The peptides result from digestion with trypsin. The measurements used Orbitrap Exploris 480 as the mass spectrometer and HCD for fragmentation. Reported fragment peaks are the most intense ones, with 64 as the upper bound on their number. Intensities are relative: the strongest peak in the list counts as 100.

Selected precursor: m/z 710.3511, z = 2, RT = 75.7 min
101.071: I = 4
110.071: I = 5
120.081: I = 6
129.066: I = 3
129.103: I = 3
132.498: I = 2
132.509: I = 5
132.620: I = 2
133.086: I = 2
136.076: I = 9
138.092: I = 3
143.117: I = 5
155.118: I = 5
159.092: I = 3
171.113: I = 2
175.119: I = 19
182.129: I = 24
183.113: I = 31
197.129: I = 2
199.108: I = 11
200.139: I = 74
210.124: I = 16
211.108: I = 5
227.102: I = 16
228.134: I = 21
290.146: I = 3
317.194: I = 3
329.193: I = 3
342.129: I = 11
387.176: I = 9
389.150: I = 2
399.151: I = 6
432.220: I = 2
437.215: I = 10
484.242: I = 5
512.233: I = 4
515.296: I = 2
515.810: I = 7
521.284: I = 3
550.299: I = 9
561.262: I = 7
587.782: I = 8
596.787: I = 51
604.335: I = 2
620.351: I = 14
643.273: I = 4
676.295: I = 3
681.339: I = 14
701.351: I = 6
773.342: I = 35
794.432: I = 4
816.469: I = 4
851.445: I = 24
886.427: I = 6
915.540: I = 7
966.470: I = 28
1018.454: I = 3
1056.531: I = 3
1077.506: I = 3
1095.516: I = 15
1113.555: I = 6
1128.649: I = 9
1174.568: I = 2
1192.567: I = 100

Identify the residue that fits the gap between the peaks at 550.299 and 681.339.
The separation is 131.040, consistent with methionine (M) at residue mass 131.040.

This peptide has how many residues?
It contains 12 residues.

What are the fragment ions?
101.07 [a1+], 120.08 [Imm-F], 143.12 [int(GL-CO)], 171.11 [int(GL)], 175.12 [y1+], 197.13 [int(VP)], 199.11 [int(PE-CO)], 200.14 [a2+], 210.12 [b2-H2O+], 211.11 [b2-NH3+], 227.10 [int(PE)], 228.13 [b2+], 290.15 [y2+], 342.13 [int(PED)], 399.15 [int(PEDG)], 437.22 [y3+], 512.23 [int(PEDGL)], 550.30 [y4+], 587.78 [y10-H2O++], 596.79 [y10++], 643.27 [int(PEDGLM)], 681.34 [y5+], 701.35 [precursor-H2O++], 851.45 [y7+], 966.47 [y8+], 1077.51 [y9-H2O+], 1095.52 [y9+], 1192.57 [y10+]

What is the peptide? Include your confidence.
1. QVPEDGLMIFDR (0.99)